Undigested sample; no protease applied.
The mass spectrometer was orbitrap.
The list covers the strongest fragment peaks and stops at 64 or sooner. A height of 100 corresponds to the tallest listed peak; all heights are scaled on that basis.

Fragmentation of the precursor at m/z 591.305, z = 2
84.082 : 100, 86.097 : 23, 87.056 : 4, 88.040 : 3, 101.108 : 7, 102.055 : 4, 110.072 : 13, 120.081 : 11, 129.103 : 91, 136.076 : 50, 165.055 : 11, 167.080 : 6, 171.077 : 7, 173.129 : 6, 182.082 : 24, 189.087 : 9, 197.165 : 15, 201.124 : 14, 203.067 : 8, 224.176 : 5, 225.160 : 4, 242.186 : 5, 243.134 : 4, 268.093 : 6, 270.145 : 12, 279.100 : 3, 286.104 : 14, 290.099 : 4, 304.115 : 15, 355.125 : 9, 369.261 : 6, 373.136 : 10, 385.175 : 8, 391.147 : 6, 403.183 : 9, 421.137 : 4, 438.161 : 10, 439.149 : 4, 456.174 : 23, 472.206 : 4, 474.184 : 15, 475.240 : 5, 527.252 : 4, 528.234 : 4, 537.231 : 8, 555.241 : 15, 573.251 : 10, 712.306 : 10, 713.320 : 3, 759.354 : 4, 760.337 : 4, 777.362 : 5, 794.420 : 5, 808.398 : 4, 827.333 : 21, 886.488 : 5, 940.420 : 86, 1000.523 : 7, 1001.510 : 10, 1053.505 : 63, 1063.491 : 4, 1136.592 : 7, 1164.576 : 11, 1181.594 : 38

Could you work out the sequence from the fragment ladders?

Charge 2+ and m/z 591.305 put the neutral mass of the precursor at 1180.595 Da.

Series: y; read from: C-terminus; start: water plus a proton (19.018):
y1 182.082: +163.064 = Y
y 712.306: +530.224 = a gap, left open
y 827.333: +115.027 = D
y 940.420: +113.087 = L/I
y 1053.505: +113.085 = L/I
Beyond the last y ion, up to the whole peptide (MH+): 128.10 = K

b series | from N-terminus | start H+ (1.007):
b2 242.186: +241.179 = a gap that may be K + L/I (this step gives no order)
b 886.488: +644.302 = a gap, left open
b 1000.523: +114.035 = N
Gap between the last b ion and the whole peptide (MH+, less water): 163.07 = Y

Joining the ladders at b 886.488 and y 712.306: 416.18 = a gap, left open

Together the steps give KLLD<416.18>NY, with each open stretch written as its mass. Leu and Ile weigh the same, so both are written L.

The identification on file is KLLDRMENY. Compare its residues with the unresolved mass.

416.18: RME, 416.184 by calculation
The peptide's calculated mass is 1180.591 Da.

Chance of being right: 99%
Fragment ions: 84.082 -> imm(K-NH3); 940.420 -> y7+; 1053.505 -> y8+; 136.076 -> imm(Y); 1181.594 -> p+; 182.082 -> y1+; 86.097 -> imm(L/I); 827.333 -> y6+; 712.306 -> y5+; 101.108 -> a1+; 1000.523 -> b8+; 242.186 -> b2+; 886.488 -> b7+; 224.176 -> b2-H2O+; 102.055 -> imm(E); 225.160 -> b2-NH3+; 527.252 -> y8++; 87.056 -> imm(N); 279.100 -> y2-NH3+; 88.040 -> imm(D)